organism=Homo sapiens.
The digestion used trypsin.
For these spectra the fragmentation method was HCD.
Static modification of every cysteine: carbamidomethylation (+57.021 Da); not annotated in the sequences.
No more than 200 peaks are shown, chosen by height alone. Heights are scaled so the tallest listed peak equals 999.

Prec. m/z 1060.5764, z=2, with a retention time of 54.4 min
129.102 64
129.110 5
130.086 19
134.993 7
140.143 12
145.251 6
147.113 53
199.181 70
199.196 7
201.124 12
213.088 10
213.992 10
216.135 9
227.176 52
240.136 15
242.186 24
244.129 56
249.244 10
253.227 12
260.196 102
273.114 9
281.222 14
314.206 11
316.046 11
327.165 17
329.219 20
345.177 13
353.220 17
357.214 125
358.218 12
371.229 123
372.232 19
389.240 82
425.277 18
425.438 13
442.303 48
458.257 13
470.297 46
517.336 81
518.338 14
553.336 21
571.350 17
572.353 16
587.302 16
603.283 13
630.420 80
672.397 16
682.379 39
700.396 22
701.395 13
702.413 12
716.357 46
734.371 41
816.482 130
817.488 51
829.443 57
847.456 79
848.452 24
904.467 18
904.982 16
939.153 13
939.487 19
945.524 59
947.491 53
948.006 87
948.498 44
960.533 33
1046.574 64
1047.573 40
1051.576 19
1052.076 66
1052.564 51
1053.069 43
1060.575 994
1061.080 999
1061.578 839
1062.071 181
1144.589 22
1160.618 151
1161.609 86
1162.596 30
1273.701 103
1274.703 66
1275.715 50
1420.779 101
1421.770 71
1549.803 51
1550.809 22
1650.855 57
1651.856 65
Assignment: LISGVTEFLNTEGELKELK [very strong, 99%]
Precursor error: -1.4 ppm
Intensity explained: 87%
Backbone bonds with an ion: 16 of 18
Protein: Thyrotropin-releasing hormone-degrading ectoenzyme (TRHDE, Q9UKU6)
Position in protein: 1006-1024
Species: Homo sapiens
Measured neutral mass: 2119.138 Da
Order not fixed by the main ion series: G13-E14
Ion assignments: 129.102 (y1-18), 130.086 (y1-17), 147.113 (y1), 199.181 (a2), 201.124 (int. IS), 227.176 (b2), 242.186 (y2-18), 244.129 (int. SGV), 260.196 (y2), 314.206 (b3), 345.177 (int. SGVT), 353.220 (b4-18), 357.214 (int. ISGV), 358.218 (int. ISGV isotope), 371.229 (b4), 372.232 (b4 isotope), 389.240 (y3), 442.303 (a5), 470.297 (b5), 517.336 (y4), 518.338 (y4 isotope), 553.336 (b6-18), 571.350 (b6), 630.420 (y5), 672.397 (a7), 682.379 (b7-18), 700.396 (b7), 701.395 (b7 isotope), 816.482 (y7), 817.488 (y7 isotope), 829.443 (b8-18), 847.456 (b8), 848.452 (b8 isotope), 945.524 (y8), 947.491 (y17^2+), 960.533 (b9), 1046.574 (y9), 1047.573 (y9 isotope), 1051.576 (p-18^2+), 1052.076 (p-17^2+), 1060.575 (p^2+), 1061.080 (p^2+ isotope), 1061.578 (p^2+ 2nd isotope), 1062.071 (p^2+ 3rd isotope), 1160.618 (y10), 1273.701 (y11), 1274.703 (y11 isotope), 1275.715 (y11 2nd isotope), 1420.779 (y12), 1549.803 (y13), 1550.809 (y13 isotope), 1650.855 (y14), 1651.856 (y14 isotope)